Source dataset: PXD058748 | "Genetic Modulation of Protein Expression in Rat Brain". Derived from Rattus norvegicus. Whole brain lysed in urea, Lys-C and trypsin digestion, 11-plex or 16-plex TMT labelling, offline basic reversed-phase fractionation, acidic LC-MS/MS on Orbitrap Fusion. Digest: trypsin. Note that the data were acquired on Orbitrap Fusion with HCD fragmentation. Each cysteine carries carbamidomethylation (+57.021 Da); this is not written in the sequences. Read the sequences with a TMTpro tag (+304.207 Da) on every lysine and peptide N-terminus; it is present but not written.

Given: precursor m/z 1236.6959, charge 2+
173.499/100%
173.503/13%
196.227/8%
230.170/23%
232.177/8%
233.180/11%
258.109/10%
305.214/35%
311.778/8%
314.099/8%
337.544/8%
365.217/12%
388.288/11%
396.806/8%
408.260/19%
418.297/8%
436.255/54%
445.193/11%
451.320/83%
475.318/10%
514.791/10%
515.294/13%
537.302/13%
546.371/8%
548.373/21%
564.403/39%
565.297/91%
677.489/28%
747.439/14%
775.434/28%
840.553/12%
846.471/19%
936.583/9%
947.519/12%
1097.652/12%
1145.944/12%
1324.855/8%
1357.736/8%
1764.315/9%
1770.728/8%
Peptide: MEPLATVESLEQYLLK
Estimated probability: 0.99
Modified residues: only the fixed ones; Share of listed intensity explained: 58%; From protein: E3 ubiquitin-protein ligase (Hectd1, D3ZLS5); Organism: Rattus norvegicus; Neutral mass: 2471.377 Da; Stretches of unproven order: P3-L4, V7-L10, E11-Q12
Fragment assignments:
451.320 y(1)
564.403 y(2)
677.489 y(3)
840.553 y(4)
1097.652 y(6)
436.255 b(1)
565.297 b(2)
775.434 b(4)
846.471 b(5)
947.519 b(6)
1357.736 b(10)-H2O
408.260 a(1)
537.302 a(2)
747.439 a(4)
258.109 internal-EQ
305.214 intact tag